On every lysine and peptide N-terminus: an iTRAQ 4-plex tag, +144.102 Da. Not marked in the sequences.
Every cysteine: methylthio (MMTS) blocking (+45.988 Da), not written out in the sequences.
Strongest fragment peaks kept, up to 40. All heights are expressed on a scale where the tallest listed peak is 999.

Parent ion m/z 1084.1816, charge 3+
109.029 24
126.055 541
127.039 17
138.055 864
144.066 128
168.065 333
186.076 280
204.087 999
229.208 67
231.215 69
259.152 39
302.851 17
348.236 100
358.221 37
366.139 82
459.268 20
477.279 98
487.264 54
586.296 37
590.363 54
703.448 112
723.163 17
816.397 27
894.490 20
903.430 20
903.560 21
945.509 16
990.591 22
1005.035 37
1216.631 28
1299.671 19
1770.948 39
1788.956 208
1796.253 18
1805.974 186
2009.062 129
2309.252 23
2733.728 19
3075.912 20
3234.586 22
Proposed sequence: NVETNNSTVLIEGK with an N-glycan of about 1445 Da, composition not settled (strong, 90%)
Neutral mass: 3249.523 Da
Peak assignments: 138.055 HexNAc fragment; 144.066 HexNAc fragment; 168.065 HexNAc-2H2O; 186.076 HexNAc-H2O; 204.087 HexNAc; 259.152 b1; 348.236 y2; 358.221 b2; 366.139 HexHexNAc; 459.268 a3; 477.279 y3; 487.264 b3; 590.363 y4; 703.448 y5; 816.397 b6; 903.430 b7; 903.560 y7; 990.591 y8; 1005.035 Y1 2+; 1216.631 b10; 1805.974 Y0; 2009.062 Y1

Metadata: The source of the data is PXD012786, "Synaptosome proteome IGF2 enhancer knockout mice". The sample under study is from Mus musculus. For digestion, trypsin was used. Which instrument? Q Exactive.